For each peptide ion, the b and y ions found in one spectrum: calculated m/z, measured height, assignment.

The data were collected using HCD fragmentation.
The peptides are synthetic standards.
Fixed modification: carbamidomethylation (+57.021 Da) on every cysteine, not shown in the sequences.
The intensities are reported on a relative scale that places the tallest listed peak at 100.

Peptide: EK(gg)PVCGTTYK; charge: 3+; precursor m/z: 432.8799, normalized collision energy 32
ion at 147.11, 53 y1+
ion at 310.18, 69 y2+
ion at 372.19, 47 b2+
ion at 512.27, 35 y4+
ion at 568.31, 23 b4+
ion at 569.29, 100 y5+
ion at 729.32, 98 y6+
ion at 828.39, 21 y7+
ion at 925.44, 16 y8+

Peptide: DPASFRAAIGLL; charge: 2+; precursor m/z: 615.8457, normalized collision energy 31
ion at 132.10, 30 y1+
ion at 213.09, 22 b2+
ion at 245.19, 22 y2+
ion at 284.12, 22 b3+
ion at 302.21, 8 y3+
ion at 371.16, 8 b4+
ion at 373.19, 4 b7++
ion at 408.70, 19 b8++
ion at 415.29, 4 y4+
ion at 465.25, 7 b9++
ion at 493.76, 42 b10++
ion at 550.30, 7 b11++
ion at 558.33, 4 y11++
ion at 674.33, 4 b6+
ion at 713.47, 7 y7+
ion at 745.36, 5 b7+
ion at 816.40, 27 b8+
ion at 860.54, 17 y8+
ion at 929.48, 32 b9+
ion at 947.57, 34 y9+
ion at 986.51, 100 b10+
ion at 1018.60, 17 y10+
ion at 1099.59, 22 b11+

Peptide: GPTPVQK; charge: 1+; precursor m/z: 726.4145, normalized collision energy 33
ion at 155.08, 6 b2+
ion at 256.13, 11 b3+
ion at 275.17, 26 y2+
ion at 353.18, 3 b4+
ion at 374.24, 6 y3+
ion at 452.25, 8 b5+
ion at 471.29, 100 y4+
ion at 572.34, 5 y5+
ion at 580.31, 7 b6+
ion at 669.39, 2 y6+

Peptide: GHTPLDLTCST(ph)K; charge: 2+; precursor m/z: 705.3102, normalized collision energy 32
ion at 147.11, 9 y1+
ion at 195.09, 100 b2+
ion at 296.14, 77 b3+
ion at 557.75, 3 y9++
ion at 575.19, 5 y4+
ion at 608.27, 3 y10++
ion at 621.30, 3 b6+
ion at 676.24, 6 y5+
ion at 789.32, 6 y6+
ion at 904.35, 6 y7+
ion at 1114.48, 54 y9+
ion at 1215.53, 12 y10+

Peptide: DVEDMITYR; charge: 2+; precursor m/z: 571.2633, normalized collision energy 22
ion at 175.12, 6 y1+
ion at 215.10, 57 b2+
ion at 338.18, 9 y2+
ion at 344.15, 13 b3+
ion at 439.23, 37 y3+
ion at 459.17, 15 b4+
ion at 464.22, 12 y7++
ion at 513.75, 2 y8++
ion at 552.31, 30 y4+
ion at 590.21, 11 b5+
ion at 683.35, 20 y5+
ion at 703.30, 6 b6+
ion at 798.38, 45 y6+
ion at 804.34, 3 b7+
ion at 927.42, 100 y7+

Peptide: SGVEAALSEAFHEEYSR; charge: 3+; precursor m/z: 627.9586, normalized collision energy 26
ion at 145.06, 4 b2+
ion at 175.12, 2 y1+
ion at 244.13, 23 b3+
ion at 373.17, 12 b4+
ion at 410.68, 4 y6++
ion at 425.21, 2 y3+
ion at 444.21, 8 b5+
ion at 484.22, 3 y7++
ion at 515.25, 7 b6+
ion at 519.74, 8 y8++
ion at 554.26, 3 y4+
ion at 584.26, 9 y9++
ion at 627.77, 53 y10++
ion at 683.30, 6 y5+
ion at 684.31, 50 y11++
ion at 719.83, 73 y12++
ion at 755.35, 87 y13++
ion at 810.86, 16 b15++
ion at 819.87, 100 y14++
ion at 820.36, 87 y6+
ion at 869.41, 8 y15++
ion at 897.92, 3 y16++
ion at 967.43, 8 y7+
ion at 1038.46, 6 y8+
ion at 1167.51, 3 y9+
ion at 1254.54, 5 y10+

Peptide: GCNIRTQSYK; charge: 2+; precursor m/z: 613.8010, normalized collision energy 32
ion at 147.11, 100 y1+
ion at 218.06, 43 b2+
ion at 310.18, 63 y2+
ion at 332.10, 20 b3+
ion at 397.21, 32 y3+
ion at 459.22, 20 b8++
ion at 505.27, 20 y8++
ion at 585.29, 23 y9++
ion at 601.29, 26 b5+
ion at 626.31, 21 y5+
ion at 702.34, 13 b6+
ion at 782.42, 41 y6+
ion at 830.39, 68 b7+
ion at 895.50, 13 y7+
ion at 917.43, 91 b8+
ion at 1009.54, 51 y8+
ion at 1080.49, 90 b9+

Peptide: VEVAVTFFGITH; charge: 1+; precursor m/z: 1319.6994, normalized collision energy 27
ion at 257.12, 62 y2+
ion at 399.22, 43 b4+
ion at 427.23, 100 y4+
ion at 498.29, 40 b5+
ion at 574.30, 66 y5+
ion at 599.34, 34 b6+
ion at 721.37, 70 y6+
ion at 822.41, 75 y7+
ion at 893.48, 33 b8+
ion at 921.48, 27 y8+
ion at 950.50, 44 b9+

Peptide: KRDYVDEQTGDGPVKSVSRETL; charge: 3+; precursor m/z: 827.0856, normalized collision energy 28
ion at 586.84, 100 y11++
ion at 777.39, 22 b6+
ion at 791.43, 44 y7+
ion at 844.92, 11 b15++
ion at 851.93, 22 y16++
ion at 919.52, 22 y8+
ion at 1307.59, 22 b11+